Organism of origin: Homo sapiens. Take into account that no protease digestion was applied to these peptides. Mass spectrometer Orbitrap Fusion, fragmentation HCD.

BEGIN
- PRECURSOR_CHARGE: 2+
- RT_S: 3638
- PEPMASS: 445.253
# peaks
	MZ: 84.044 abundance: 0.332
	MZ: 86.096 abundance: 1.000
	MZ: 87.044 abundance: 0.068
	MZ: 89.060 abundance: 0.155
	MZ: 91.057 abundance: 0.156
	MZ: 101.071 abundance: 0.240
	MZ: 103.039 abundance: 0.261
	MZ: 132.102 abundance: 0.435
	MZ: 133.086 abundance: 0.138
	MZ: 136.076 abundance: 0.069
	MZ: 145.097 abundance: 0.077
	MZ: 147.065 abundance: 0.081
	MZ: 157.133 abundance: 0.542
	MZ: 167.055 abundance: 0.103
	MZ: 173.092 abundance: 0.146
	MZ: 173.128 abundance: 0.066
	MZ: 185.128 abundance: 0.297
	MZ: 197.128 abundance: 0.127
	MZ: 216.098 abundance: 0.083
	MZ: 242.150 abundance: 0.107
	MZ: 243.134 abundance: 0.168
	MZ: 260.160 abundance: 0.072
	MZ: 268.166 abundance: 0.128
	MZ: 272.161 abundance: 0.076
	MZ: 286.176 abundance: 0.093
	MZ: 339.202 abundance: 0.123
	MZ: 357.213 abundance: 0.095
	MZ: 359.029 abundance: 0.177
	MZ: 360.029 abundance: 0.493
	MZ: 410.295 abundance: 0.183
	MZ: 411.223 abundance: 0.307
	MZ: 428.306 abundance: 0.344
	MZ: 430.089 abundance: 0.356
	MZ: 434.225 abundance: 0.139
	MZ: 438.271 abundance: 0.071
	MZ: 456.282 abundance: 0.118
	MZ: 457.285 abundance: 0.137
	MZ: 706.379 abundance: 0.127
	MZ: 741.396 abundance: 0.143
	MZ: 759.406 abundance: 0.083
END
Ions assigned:
| m/z | ion |
|---|---|
| 132.10 | y1 |
| 260.16 | y2 |
| 434.23 | y4 |
| 185.13 | b2 |
| 286.18 | b3 |
| 357.21 | b4 |
| 456.28 | b5 |
| 242.15 | y2-H2O |
| 243.13 | y2-NH3 |
| 268.17 | b3-H2O |
| 339.20 | b4-H2O |
| 438.27 | b5-H2O |
| 157.13 | a2 |
| 145.10 | int(TA-CO) |
| 173.09 | int(TA) |
| 216.10 | int(SQ) |
| 272.16 | int(TAV) |
| 84.04 | immonium Q-NH3 |
| 86.10 | immonium L/I |
| 101.07 | immonium Q |
Ranked matches:
1) ALTAVSSQL	0.99
Chemical formula: C38H68N10O14; Calculated mass: 888.4916 Da; Explained intensity: 55%; Bonds covered: 6 of 8; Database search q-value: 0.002; Source protein: E3 ubiquitin-protein ligase HUWE1 (HUWE1, Q7Z6Z7); Residues: 2844-2852; Organism: Homo sapiens; Order not fixed by the main ion series: A1-L2